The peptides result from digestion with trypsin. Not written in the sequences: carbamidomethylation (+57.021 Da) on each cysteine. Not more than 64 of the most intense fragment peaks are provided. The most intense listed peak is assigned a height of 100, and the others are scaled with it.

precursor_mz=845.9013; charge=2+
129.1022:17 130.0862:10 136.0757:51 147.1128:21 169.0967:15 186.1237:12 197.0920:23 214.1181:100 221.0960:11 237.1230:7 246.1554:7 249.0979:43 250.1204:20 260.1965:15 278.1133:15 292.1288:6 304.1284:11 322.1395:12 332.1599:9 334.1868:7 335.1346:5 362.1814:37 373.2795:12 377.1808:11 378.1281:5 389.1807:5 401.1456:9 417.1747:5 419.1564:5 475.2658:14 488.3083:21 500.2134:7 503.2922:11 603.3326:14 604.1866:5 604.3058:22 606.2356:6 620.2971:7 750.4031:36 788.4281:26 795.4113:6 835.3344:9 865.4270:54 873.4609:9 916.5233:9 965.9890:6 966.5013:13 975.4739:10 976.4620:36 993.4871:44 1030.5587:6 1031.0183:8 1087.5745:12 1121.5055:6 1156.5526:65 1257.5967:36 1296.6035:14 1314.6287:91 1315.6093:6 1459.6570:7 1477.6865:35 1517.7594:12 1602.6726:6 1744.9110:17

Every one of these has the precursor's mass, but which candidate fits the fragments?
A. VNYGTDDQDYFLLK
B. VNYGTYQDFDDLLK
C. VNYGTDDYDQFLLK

Answer: B
Ion types: b and y; matched: 9 for A, 14 for B and 9 for C.

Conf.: 99%
Fragment annotation:
y(1): 147.1128
y(2): 260.1965
y(3): 373.2795
y(4): 488.3083
y(5): 603.3326
y(6): 750.4031
y(7): 865.4270
y(8): 993.4871
y(9): 1156.5526
y(10): 1257.5967
y(11): 1314.6287
y(12): 1477.6865
b(2): 214.1181
b(3): 377.1808
y(1)-H2O: 129.1022
y(1)-NH3: 130.0862
y(8)-H2O: 975.4739
y(8)-NH3: 976.4620
y(10)-H2O^2: 620.2971
y(11)-H2O: 1296.6035
y(12)-H2O: 1459.6570
b(2)-NH3: 197.0920
b(4)-NH3: 417.1747
a(2): 186.1237
int NY-CO: 250.1204
int NY: 278.1133
int YQ: 292.1288
int YGT-H2O: 304.1284
int YGT: 322.1395
int NYG: 335.1346
int DFD: 378.1281
immonium Y: 136.0757